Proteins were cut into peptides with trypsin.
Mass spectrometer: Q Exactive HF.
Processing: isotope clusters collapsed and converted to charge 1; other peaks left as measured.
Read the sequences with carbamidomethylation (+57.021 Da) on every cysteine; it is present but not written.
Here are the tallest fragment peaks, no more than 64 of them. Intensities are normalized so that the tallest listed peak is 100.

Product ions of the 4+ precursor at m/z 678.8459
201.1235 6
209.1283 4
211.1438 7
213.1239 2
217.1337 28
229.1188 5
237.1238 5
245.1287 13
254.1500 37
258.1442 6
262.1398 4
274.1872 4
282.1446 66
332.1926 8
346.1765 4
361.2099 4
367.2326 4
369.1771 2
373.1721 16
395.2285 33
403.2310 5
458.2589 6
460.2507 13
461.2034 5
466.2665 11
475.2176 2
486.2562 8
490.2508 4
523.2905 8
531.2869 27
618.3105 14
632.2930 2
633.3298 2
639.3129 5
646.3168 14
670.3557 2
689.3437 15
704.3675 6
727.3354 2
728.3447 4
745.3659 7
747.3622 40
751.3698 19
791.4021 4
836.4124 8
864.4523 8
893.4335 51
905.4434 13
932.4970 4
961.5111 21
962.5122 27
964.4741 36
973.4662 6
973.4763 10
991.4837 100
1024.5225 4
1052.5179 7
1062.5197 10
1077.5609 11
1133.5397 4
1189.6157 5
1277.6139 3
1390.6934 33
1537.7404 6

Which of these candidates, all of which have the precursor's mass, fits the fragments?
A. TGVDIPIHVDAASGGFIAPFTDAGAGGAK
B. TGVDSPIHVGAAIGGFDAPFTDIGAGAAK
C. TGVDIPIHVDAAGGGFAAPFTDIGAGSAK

TGVDIPIHVDAASGGFIAPFTDAGAGGAK, listed as A. How many b and y ions does each candidate match? 13 for A, 3 for B and 4 for C.

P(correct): 99%
Identified fragments: 201.1235 is y2-NH3+; 258.1442 is b3+; 332.1926 is y4+; 346.1765 is PFT internal; 373.1721 is b4+; 403.2310 is y5+; 458.2589 is a5+; 460.2507 is y6+; 461.2034 is PFTD internal; 486.2562 is b5+; 531.2869 is y7+; 633.3298 is PIHVDA internal; 646.3168 is y8+; 747.3622 is y9+; 973.4763 is y11-H2O+; 991.4837 is y11+; 1062.5197 is y12+; 1189.6157 is b12+; 1390.6934 is b15+